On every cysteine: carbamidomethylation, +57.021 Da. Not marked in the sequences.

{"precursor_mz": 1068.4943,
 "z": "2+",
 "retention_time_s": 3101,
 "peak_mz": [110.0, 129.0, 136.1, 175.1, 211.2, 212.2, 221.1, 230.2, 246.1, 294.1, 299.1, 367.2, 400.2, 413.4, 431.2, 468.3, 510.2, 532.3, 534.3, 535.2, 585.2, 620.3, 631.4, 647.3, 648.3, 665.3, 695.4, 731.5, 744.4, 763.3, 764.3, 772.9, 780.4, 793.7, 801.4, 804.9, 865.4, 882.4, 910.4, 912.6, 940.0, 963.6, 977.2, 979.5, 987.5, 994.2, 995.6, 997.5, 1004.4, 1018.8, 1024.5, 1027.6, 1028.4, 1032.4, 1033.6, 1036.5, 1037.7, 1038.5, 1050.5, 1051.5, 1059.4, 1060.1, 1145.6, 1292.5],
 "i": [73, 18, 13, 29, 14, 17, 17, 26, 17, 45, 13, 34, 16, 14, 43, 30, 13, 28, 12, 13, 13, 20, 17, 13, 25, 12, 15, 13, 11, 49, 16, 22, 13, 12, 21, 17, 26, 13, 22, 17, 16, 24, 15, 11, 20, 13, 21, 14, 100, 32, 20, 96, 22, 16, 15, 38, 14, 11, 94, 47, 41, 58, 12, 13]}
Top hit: QTLGQHDFSAGEGLYTHM[Oxidation]K
Reliability: confident
PTMs: oxidation on M18; Calculated monoisotopic mass: 2134.9742 Da; Explained intensity: 44%; Bond coverage: 12 of 18; Residues the ladder does not order: L3-G4, F8-A10, G11-E12, G13-L14, M18-K19
Assigned peaks:
ion	m/z
immonium H	110.0
y1-H2O	129.0
immonium Y	136.1
b2	230.2
y2	294.1
b4	400.2
y3	431.2
b5-H2O	510.2
y4	532.3
b6-H2O	647.3
b6-NH3	648.3
b6	665.3
y5	695.4
b7-NH3	763.3
b7-NH3 isotope	764.3
b7	780.4
y14^2	804.9
y7	865.4
b8-NH3	910.4
b18^2 or y18-H2O^2	995.6
b9-NH3	997.5
y18^2	1004.4
y9	1051.5
parent-H2O^2	1059.4

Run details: Sample: Salmonella phage SPN3US. The proteins underwent trypsin digestion. For these measurements the instrument was Orbitrap Fusion Lumos. Expect fragment mass errors of up to 0.5 m/z.